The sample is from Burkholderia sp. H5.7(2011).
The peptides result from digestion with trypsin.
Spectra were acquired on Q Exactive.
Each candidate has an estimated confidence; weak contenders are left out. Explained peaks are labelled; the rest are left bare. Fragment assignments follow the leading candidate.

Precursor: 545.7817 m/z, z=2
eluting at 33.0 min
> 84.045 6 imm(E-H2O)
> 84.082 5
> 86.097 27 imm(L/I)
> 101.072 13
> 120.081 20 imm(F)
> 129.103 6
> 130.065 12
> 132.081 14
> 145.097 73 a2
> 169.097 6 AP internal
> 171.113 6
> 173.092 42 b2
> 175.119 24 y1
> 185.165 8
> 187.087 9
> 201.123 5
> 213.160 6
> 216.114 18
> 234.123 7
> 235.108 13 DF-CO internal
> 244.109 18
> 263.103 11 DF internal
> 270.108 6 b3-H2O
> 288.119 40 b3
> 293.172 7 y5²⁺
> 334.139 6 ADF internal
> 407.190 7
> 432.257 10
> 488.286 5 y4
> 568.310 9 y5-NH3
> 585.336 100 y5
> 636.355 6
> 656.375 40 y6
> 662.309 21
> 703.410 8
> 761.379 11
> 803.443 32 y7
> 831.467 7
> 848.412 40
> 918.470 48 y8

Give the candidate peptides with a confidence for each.
TADFAPALER
Certainty: 0.99

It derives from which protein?
Thiamine pyrophosphate-binding protein (WT26_04035, A0A1B4PMX7, Burkholderia cepacia), residues 520 to 529; the same sequence is also encoded elsewhere (other genes: 23).

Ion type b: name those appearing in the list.
b2 and b3.

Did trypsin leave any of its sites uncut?
Zero.

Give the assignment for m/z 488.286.
The peak at m/z 488.286 comes from y4, that is, the last 4 residues (ALER), charge 1+.